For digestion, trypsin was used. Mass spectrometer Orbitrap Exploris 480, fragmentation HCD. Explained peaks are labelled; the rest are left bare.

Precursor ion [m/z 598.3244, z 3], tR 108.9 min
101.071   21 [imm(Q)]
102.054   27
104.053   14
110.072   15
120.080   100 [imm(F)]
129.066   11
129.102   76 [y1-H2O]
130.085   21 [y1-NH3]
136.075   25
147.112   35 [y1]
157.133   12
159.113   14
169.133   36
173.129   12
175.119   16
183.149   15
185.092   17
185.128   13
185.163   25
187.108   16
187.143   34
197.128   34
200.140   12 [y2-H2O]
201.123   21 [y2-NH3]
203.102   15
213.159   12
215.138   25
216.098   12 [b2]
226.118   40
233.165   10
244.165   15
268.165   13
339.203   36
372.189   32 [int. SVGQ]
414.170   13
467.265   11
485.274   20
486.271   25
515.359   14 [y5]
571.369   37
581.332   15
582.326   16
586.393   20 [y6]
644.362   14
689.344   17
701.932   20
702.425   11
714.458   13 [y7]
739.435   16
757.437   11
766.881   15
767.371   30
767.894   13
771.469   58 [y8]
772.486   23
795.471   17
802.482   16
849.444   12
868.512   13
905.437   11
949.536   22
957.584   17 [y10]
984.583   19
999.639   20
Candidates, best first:
1. TNC(cam)TLVFSVGQALLAAK (prob. 90%)
Modifications: carbamidomethylation on C3; Monoisotopic mass: 1791.9553 Da; Matched intensity: 33%; Cleavages seen: 7 of 16; Precursor neutral mass: 1791.951 Da; Residues the ladder does not order: T1-N2, C3-F7, S8-V9, L13-A16